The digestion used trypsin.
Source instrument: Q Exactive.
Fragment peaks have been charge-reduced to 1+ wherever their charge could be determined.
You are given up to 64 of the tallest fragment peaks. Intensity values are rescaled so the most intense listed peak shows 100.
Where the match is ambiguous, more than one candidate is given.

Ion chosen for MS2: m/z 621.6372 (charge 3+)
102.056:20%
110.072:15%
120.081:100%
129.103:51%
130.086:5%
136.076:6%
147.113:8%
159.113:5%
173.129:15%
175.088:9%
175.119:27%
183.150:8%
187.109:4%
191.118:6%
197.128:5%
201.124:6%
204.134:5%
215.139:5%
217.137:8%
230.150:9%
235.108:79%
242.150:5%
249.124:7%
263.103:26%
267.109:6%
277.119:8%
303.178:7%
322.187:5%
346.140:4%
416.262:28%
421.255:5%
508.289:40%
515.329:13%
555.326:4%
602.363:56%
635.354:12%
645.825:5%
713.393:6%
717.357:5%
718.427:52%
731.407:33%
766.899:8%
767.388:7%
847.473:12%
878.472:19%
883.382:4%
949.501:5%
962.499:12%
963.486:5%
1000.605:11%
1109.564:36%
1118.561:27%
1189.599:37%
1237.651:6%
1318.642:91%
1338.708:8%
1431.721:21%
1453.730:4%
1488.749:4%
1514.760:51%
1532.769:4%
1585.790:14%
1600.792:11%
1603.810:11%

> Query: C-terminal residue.
R, that is, arginine.

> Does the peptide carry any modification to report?
No, none.

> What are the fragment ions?
175.119	y1 +R
322.187	y2 +F
421.255	y3 +V
508.289	y4 +S
718.427	y6 +PL
847.473	y7 +E
962.499	y8 +D
1109.564	y9 +F
1237.651	y10 +K
1338.708	y11 +T
1453.730	y12 +D
1600.792	y13 +F
263.103	b2 +DF
235.108	a2
102.056	imm(E)
120.081	imm(F)

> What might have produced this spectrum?
1. DFFDTKFDEPLSVFR 99%

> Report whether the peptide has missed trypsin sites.
The chain stayed uncut after K6, which makes 1.

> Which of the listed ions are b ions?
b2.